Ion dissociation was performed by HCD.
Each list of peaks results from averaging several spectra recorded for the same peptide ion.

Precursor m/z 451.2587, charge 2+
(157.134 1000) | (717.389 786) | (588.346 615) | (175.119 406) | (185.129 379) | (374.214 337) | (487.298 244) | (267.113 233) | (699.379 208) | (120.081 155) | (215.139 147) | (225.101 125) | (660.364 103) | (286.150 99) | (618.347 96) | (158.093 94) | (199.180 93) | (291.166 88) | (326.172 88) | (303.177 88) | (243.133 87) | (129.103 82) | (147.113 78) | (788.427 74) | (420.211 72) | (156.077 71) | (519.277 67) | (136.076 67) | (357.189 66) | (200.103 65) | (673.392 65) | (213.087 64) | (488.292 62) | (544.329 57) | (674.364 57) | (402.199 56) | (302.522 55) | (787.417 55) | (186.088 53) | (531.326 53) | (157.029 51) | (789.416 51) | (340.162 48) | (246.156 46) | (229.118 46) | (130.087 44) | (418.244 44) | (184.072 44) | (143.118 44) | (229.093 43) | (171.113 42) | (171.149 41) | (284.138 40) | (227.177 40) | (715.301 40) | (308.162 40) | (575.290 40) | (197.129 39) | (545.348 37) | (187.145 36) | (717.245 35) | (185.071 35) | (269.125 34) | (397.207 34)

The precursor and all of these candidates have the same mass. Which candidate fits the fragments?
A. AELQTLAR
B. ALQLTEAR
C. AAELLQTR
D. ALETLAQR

D, i.e. ALETLAQR. Matched ions (b and y): 3 for A, 4 for B, 1 for C and 7 for D.

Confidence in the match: almost certain, 99%
Explained peaks:
157.134 a2
158.093 y1-NH3
175.119 y1
185.129 b2
187.145 internal-TL-CO
197.129 internal-TL-H2O
200.103 internal-AQ
215.139 internal-TL
243.133 internal-LE
286.150 y2-NH3
303.177 y2
357.189 y3-NH3
374.214 y3
397.207 b4-H2O
487.298 y4
588.346 y5
699.379 y6-H2O
717.389 y6